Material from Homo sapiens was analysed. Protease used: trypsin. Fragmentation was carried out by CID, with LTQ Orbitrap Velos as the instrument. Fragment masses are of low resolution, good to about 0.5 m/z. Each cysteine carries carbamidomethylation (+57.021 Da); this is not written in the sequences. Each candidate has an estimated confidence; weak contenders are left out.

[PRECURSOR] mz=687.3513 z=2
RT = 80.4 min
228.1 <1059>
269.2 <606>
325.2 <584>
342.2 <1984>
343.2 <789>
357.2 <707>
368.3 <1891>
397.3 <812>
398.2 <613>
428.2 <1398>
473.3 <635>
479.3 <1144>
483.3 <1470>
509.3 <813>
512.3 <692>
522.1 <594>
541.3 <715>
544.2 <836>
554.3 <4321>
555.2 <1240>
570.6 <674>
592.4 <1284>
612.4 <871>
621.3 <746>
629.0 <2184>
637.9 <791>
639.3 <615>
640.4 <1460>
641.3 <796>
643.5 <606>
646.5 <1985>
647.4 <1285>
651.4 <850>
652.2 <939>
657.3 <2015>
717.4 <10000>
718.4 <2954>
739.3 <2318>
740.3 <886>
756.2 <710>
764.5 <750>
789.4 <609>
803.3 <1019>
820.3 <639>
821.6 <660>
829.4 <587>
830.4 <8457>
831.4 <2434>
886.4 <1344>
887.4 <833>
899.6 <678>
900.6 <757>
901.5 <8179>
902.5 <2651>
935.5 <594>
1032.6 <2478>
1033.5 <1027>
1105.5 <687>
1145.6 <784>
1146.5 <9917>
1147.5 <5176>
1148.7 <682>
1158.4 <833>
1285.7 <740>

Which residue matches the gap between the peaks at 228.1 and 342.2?
Peak-to-peak difference 114.1; matches asparagine (N), residue mass 114.0.

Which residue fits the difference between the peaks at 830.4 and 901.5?
Subtraction gives 71.1, which matches the residue mass of alanine (A) (71.0).

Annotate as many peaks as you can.
b2: 228.1
y3: 269.2
b3-NH3: 325.2
b3: 342.2
y4: 368.3
b4: 473.3
y5: 483.3
b5: 544.2
y6: 554.3
y6 M+1: 555.2
y12-H2O++: 629.0
y12++: 637.9
b6-H2O: 639.3
b6-NH3: 640.4
b6-NH3 M+1: 641.3
b6: 657.3
y7: 717.4
y7 M+1: 718.4
b7-NH3: 803.3
b7: 820.3
y8: 830.4
y8 M+1: 831.4
y9: 901.5
y9 M+1: 902.5
y10: 1032.6
y10 M+1: 1033.5
b10: 1105.5
b11-NH3: 1145.6
y11: 1146.5
y11 M+1: 1147.5

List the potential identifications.
VQNMALYADVGGK[Label:13C(6)15N(2)]
Estimated probability: 0.99

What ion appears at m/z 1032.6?
The peak at m/z 1032.6 is y10: the last 10 residues (MALYADVGGK), charge 1+.

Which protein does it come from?
Translocon-associated protein subunit delta (SSR4, P51571), residues 61 to 73.